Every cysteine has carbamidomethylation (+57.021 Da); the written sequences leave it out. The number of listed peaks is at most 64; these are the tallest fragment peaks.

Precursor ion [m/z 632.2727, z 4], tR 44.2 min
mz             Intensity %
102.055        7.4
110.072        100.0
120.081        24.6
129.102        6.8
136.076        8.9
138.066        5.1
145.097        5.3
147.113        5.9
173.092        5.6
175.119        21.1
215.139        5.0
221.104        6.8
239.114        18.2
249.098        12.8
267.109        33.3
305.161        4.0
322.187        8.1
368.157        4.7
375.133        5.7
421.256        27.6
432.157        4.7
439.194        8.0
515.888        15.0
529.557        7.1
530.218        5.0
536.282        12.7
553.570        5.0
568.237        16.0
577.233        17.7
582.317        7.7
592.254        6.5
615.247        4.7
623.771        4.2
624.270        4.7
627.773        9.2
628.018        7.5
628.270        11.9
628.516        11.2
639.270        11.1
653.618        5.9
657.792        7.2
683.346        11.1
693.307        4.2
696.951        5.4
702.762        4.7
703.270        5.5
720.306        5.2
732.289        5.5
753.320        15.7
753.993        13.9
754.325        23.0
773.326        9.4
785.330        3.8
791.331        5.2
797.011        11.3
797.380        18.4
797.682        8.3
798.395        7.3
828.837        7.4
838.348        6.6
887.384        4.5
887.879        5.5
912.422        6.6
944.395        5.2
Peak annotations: -
Candidate: unassigned
Observed mass: 2525.062 Da

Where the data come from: The material is from Salmo salar. Conditions of this sample: material: blood serum. Digestion enzyme: trypsin. These are HCD spectra acquired on Q Exactive.